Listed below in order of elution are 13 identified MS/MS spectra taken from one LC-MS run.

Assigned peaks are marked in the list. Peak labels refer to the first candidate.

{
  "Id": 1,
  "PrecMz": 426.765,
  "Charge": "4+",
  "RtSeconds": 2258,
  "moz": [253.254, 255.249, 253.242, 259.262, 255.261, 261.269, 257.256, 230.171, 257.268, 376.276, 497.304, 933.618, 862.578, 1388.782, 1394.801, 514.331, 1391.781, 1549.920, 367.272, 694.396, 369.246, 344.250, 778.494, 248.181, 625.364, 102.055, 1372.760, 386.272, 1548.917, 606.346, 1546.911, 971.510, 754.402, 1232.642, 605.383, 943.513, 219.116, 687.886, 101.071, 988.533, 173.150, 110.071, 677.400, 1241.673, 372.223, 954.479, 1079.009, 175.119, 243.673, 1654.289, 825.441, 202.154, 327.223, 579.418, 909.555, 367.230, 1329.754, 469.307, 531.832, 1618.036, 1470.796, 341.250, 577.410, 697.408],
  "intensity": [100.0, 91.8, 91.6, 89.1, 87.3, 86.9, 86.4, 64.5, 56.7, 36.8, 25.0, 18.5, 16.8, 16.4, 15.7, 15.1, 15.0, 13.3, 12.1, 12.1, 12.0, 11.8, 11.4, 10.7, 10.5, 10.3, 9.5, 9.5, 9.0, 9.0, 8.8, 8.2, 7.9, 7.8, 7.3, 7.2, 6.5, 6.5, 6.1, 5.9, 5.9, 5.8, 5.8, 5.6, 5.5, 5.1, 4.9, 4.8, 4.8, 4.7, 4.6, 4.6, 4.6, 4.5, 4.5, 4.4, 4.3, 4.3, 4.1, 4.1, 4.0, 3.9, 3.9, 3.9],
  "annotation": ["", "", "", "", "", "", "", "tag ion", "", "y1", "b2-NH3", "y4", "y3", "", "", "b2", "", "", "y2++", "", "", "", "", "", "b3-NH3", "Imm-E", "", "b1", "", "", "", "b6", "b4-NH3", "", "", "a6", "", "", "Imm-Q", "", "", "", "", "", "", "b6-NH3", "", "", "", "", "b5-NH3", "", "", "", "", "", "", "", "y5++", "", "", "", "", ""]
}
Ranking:
- [TMT6plex]-RQQEAEK[TMT6plex]K[TMT6plex], probability 90%

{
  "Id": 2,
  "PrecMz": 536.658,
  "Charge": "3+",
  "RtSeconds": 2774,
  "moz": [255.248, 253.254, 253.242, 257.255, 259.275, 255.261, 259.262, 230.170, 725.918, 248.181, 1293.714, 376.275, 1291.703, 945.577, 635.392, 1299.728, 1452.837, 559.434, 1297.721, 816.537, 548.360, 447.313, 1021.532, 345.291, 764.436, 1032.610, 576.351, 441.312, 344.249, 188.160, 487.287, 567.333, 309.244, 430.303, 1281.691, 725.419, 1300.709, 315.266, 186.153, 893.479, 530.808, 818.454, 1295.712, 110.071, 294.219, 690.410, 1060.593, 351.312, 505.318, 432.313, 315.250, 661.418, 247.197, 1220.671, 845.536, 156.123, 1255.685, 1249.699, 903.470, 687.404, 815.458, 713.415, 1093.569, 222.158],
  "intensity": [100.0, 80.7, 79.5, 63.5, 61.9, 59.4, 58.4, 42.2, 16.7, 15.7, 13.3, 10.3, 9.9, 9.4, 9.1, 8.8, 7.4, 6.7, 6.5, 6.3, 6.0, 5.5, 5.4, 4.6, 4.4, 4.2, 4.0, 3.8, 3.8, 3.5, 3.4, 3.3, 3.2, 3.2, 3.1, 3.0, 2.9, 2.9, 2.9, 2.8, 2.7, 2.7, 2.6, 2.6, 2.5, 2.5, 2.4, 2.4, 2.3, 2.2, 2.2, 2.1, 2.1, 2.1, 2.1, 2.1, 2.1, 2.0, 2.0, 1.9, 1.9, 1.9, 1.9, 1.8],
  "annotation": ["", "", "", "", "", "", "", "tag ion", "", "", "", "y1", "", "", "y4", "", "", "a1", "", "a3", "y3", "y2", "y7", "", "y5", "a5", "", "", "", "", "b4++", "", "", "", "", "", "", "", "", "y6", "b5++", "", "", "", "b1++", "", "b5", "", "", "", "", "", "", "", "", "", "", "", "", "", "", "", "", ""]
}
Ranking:
- [TMT6plex]-K[TMT6plex]QEESTAK[TMT6plex], probability 90%

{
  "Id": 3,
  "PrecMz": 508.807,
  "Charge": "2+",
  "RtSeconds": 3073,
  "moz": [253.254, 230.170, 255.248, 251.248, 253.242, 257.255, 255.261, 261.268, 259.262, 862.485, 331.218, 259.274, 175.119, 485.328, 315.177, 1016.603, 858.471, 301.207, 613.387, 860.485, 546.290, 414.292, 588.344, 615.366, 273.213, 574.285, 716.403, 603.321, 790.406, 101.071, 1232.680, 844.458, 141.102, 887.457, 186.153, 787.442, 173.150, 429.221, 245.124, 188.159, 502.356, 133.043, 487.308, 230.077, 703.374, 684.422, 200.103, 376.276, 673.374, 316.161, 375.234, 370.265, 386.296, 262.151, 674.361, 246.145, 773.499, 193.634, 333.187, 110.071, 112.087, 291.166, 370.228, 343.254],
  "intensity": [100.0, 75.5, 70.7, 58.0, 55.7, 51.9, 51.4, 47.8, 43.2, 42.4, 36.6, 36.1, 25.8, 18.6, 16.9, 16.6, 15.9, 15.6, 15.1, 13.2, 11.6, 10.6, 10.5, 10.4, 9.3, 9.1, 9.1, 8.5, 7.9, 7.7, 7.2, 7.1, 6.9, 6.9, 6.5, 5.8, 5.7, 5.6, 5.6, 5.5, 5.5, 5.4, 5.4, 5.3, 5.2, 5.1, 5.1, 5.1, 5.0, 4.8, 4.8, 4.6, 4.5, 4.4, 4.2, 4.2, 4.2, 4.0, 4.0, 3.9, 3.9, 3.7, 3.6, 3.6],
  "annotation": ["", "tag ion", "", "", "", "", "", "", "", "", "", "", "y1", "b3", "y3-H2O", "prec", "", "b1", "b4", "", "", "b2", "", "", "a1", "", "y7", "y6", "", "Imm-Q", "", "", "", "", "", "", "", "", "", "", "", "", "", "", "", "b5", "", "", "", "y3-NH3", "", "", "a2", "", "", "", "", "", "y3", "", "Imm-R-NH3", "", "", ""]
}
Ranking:
- [TMT6plex]-AIAQATGR, probability 90%

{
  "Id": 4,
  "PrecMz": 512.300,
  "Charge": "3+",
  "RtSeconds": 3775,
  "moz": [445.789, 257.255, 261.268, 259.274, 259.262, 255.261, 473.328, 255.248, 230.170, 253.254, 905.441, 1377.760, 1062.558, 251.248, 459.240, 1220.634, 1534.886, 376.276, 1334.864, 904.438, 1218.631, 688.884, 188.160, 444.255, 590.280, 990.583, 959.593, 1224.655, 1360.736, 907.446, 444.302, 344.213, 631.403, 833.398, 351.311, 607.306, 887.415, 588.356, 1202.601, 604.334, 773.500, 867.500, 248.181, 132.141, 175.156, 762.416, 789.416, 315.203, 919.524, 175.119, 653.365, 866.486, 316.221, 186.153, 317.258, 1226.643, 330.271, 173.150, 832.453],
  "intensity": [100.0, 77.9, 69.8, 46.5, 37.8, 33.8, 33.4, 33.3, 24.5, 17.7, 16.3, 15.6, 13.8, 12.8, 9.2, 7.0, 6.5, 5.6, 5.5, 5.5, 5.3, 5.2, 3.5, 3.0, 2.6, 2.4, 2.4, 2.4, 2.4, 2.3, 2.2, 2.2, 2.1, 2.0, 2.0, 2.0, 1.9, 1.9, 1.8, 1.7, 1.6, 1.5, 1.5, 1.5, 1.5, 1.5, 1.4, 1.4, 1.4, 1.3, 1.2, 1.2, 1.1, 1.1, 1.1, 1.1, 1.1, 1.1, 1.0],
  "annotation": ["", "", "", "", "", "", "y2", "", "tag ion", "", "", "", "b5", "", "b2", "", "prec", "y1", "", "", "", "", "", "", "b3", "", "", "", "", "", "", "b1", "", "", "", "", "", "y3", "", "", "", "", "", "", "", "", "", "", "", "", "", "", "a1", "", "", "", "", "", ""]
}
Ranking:
- [TMT6plex]-NDMK[TMT6plex]DPK[TMT6plex], probability 90%

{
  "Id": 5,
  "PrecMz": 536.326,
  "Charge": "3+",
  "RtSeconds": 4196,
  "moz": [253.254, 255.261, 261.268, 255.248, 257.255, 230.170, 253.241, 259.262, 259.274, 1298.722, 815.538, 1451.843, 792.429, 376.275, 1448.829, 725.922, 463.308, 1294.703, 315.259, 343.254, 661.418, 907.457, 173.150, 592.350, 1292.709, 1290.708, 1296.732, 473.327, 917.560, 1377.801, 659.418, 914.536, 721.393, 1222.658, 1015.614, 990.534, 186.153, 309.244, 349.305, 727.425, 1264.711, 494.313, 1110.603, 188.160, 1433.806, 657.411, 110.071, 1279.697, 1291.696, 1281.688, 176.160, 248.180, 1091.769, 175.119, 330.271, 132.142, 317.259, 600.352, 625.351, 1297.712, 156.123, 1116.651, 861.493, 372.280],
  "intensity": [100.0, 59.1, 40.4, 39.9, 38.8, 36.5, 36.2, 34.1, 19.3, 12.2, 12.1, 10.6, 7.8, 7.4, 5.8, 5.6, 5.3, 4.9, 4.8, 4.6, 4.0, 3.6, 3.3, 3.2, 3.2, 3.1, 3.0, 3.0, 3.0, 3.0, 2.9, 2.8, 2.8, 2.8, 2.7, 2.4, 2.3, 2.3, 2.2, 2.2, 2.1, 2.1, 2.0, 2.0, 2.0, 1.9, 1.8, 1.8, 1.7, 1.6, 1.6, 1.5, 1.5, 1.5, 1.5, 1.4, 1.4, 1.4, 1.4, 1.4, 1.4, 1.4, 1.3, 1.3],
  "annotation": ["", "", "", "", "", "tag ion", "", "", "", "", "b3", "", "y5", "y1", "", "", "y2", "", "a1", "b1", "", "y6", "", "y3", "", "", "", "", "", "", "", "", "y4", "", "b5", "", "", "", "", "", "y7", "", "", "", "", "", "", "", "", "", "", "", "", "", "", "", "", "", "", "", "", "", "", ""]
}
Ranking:
- [TMT6plex]-LK[TMT6plex]DAEESK[TMT6plex], probability 90%

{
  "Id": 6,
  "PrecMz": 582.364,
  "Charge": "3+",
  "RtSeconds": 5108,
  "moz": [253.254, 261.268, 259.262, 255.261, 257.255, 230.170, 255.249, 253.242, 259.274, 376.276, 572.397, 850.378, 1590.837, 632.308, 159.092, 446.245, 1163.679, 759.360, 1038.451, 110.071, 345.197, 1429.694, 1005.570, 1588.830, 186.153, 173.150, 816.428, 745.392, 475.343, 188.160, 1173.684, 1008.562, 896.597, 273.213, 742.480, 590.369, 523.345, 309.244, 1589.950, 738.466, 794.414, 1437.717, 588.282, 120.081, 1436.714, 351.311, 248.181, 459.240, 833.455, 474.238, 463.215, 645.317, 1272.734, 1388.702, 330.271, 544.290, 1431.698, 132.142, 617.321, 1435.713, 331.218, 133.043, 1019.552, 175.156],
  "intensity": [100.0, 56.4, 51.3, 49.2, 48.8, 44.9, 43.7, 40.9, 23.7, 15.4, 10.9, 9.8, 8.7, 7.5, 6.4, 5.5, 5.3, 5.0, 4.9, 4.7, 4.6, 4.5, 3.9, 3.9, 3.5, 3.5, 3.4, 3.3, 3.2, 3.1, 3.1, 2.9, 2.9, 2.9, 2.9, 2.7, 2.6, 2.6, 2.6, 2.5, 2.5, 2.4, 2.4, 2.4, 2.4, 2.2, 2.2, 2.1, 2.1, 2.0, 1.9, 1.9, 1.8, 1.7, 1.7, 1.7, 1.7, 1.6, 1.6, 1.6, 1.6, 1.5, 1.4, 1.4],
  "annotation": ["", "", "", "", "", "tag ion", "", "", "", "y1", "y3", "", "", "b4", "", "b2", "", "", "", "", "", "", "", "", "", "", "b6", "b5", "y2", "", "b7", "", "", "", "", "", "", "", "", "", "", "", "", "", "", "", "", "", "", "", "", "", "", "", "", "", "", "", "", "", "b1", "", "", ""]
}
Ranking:
- [TMT6plex]-TDADLAK[TMT6plex]PVK[TMT6plex], probability 90%

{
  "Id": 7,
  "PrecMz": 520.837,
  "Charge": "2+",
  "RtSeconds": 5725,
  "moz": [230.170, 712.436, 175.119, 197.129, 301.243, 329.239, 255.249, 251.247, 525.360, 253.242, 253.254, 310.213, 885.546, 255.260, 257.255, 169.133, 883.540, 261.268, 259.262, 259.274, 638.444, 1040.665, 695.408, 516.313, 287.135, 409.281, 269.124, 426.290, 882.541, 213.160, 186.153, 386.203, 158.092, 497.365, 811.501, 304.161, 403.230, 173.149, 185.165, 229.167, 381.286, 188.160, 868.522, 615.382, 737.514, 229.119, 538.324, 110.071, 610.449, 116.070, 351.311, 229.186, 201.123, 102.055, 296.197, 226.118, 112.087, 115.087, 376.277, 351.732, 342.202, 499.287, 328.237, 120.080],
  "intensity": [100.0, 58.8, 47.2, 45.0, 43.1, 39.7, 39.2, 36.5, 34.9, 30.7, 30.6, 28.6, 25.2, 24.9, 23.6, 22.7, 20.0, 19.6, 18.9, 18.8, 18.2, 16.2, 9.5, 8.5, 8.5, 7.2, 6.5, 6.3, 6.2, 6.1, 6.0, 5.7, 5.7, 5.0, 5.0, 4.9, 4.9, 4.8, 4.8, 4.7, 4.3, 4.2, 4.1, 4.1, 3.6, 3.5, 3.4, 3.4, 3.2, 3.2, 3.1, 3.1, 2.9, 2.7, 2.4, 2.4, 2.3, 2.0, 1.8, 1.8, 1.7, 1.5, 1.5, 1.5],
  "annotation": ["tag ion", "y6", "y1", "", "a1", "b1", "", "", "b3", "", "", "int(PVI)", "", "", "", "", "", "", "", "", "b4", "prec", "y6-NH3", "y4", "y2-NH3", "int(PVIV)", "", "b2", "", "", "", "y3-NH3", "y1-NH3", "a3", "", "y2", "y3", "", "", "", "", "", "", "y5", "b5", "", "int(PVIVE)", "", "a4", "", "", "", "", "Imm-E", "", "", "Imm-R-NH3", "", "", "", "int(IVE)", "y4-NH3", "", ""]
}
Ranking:
- [TMT6plex]-VPVIVER, probability 99%

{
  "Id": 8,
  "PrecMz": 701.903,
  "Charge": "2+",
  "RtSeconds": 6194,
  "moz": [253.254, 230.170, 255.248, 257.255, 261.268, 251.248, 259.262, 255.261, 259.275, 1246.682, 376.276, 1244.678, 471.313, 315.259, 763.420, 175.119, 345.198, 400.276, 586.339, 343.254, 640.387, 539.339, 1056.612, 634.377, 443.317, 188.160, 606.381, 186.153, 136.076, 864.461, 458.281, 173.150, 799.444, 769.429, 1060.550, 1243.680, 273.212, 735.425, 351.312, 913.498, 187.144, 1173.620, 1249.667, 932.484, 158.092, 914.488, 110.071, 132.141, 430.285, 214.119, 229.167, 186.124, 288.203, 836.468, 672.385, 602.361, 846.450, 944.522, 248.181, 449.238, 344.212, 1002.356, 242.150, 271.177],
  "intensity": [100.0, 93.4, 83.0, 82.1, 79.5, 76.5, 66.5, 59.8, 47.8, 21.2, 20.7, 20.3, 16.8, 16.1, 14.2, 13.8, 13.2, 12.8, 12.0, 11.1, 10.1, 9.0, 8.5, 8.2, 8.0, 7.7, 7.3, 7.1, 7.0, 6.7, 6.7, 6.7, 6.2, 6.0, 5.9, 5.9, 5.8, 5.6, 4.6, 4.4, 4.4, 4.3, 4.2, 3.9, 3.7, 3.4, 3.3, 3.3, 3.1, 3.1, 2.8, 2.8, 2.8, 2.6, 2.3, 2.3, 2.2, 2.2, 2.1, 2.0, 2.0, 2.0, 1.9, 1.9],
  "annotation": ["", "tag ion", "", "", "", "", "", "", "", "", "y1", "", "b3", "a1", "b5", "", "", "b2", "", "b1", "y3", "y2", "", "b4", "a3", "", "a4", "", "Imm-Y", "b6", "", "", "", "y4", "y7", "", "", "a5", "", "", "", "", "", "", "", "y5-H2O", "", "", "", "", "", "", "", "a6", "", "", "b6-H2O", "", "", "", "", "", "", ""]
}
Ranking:
- [TMT6plex]-LGAYETYK[TMT6plex], probability 99%
Further peaks fit a co-eluting peptide: [TMT6plex]-DLQNVNVTLR [z=2] - 175.119: y1, 288.203: y2, 458.281: b2, 586.339: b3, 602.361: y5, 913.498: b6, 1056.612: y9

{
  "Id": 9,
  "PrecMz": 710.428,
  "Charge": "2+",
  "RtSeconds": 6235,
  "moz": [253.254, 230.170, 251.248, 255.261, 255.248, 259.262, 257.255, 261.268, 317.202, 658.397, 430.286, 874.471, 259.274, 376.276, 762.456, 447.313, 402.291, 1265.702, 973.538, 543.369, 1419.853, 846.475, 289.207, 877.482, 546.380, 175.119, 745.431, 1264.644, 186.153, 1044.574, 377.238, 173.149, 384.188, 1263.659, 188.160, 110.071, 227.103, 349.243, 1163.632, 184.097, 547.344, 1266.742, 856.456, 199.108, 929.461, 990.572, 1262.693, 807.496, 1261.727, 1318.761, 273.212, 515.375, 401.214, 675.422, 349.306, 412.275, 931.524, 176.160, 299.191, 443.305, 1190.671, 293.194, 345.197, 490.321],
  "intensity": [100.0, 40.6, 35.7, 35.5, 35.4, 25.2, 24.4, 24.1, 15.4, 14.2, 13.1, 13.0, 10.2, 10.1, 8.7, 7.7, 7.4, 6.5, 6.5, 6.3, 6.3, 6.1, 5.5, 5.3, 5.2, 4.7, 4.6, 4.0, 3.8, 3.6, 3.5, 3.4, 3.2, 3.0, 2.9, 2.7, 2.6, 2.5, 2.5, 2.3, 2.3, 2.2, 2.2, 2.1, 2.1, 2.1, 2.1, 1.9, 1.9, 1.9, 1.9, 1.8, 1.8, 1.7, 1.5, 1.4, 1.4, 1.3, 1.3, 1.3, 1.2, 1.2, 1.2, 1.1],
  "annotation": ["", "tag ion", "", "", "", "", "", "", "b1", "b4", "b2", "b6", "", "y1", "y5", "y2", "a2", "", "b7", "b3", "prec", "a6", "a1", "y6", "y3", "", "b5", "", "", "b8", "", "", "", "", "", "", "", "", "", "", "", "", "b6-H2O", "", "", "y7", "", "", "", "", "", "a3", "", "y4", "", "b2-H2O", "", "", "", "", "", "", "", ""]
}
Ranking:
- [TMT6plex]-SLIDSEVAK[TMT6plex], probability 99%

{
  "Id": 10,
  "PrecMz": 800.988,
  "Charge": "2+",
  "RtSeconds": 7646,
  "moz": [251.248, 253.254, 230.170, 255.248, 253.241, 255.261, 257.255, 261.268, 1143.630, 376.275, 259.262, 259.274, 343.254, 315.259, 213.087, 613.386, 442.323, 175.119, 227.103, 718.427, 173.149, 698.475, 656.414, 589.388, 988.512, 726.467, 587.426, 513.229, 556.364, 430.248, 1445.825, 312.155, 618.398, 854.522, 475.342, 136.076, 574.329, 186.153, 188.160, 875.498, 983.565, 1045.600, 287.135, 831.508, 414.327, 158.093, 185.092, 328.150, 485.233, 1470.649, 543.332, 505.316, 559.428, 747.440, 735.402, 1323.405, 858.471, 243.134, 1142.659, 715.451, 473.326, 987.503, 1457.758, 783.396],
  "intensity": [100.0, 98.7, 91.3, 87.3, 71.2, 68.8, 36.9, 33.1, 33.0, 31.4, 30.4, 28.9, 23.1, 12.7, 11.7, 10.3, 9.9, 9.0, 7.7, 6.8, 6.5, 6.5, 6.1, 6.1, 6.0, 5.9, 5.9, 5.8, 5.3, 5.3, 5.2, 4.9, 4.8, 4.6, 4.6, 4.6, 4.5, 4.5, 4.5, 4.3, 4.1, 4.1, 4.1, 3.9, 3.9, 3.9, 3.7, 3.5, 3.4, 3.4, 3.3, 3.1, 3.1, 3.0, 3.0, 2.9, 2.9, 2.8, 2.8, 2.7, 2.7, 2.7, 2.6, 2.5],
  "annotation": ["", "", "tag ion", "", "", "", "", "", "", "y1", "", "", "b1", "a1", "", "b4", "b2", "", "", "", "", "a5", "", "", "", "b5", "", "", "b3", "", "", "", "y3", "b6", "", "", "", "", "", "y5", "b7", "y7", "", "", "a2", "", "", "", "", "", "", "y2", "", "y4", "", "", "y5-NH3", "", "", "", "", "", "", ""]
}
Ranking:
- [TMT6plex]-LVNGIQELEK[TMT6plex], probability 90%

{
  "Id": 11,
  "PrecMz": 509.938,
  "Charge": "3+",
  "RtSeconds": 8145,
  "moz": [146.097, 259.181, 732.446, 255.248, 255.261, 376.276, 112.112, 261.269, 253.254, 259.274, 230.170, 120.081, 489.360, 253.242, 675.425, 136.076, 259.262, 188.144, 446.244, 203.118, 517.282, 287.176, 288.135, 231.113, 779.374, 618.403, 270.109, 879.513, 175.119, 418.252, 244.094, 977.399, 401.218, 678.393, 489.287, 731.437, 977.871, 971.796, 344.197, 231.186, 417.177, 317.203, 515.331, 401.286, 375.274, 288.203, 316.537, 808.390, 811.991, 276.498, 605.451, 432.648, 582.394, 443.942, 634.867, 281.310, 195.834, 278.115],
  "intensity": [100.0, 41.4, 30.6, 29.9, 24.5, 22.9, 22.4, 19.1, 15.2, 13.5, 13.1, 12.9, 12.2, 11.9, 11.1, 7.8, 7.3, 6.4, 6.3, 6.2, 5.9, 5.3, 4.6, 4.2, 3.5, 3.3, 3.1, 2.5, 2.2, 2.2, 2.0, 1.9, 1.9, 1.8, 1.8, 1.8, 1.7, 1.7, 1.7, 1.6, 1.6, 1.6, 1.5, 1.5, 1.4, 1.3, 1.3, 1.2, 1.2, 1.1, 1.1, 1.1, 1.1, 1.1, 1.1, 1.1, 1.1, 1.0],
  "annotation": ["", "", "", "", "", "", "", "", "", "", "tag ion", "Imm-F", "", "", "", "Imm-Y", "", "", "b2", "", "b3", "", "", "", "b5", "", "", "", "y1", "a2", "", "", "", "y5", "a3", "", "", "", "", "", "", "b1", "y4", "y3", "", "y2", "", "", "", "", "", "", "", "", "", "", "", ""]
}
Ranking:
- [TMT6plex]-SEAFDAYNILR, probability 90%

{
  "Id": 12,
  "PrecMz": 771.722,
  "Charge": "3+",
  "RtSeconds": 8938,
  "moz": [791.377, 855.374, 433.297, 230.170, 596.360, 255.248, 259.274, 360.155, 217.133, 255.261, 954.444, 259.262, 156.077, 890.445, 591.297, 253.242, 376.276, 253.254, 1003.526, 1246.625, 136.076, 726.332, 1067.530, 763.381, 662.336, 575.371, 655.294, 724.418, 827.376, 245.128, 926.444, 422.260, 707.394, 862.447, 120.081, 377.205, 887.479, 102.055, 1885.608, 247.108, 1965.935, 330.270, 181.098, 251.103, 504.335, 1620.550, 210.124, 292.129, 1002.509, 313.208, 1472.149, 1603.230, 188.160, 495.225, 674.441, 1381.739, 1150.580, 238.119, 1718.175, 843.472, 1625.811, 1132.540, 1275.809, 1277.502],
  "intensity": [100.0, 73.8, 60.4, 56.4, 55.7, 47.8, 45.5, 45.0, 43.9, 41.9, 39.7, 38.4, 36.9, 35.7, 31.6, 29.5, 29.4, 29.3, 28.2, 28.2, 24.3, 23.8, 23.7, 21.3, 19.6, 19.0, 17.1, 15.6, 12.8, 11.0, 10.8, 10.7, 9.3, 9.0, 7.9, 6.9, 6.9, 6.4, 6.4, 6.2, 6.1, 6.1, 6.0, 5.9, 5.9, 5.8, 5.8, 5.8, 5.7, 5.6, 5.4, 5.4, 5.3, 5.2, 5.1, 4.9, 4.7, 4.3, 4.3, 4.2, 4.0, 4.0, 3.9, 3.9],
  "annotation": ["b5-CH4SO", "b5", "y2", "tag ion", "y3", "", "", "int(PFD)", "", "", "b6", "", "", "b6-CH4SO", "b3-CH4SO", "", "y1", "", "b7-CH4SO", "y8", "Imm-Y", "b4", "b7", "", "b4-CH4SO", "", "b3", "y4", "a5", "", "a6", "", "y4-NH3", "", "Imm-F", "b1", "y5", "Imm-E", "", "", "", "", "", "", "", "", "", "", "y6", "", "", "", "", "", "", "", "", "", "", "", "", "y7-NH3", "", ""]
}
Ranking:
- [TMT6plex]-M[Oxidation]YDAEVIPFDYQYGK[TMT6plex], probability 99%

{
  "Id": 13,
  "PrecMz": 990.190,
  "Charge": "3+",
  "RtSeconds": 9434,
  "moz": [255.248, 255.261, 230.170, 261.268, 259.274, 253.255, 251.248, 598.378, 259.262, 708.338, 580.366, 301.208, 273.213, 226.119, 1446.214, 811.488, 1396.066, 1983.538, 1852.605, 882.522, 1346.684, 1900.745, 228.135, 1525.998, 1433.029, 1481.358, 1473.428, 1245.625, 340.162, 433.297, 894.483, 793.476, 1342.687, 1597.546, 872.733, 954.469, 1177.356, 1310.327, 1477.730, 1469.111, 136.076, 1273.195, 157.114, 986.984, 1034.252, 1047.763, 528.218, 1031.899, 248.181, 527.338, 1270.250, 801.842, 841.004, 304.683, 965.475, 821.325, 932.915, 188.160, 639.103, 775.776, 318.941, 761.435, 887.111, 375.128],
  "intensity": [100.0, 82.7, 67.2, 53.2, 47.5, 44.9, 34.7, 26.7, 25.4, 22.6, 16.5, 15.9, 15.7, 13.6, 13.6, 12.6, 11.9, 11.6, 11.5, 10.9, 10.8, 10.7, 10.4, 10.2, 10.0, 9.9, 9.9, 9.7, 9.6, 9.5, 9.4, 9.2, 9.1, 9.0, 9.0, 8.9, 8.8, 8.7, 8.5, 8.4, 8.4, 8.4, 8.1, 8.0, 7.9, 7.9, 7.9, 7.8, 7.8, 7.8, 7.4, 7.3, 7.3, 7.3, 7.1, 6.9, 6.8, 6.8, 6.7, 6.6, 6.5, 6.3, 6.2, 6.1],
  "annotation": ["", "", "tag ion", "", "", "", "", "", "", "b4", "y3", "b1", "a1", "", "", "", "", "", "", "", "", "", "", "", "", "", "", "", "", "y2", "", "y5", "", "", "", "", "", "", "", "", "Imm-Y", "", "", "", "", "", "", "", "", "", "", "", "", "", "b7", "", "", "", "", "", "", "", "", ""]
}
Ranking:
- [TMT6plex]-AYEDLGSPSSIREEDLAINVFGK[TMT6plex], probability 90%

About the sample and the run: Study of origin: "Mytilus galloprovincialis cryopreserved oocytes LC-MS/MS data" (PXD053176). Source organism: Mytilus galloprovincialis. Protein extraction, acetone precipitation, TCEP reduction, iodoacetamide alkylation, trypsin digestion, TMT10plex labelling, multiplexing and pre-fractionation into 8 fractions; LC-ESI-MS/MS on an LTQ Orbitrap Elite. Protein digestion was performed with trypsin. The spectra were recorded on LTQ Orbitrap Elite.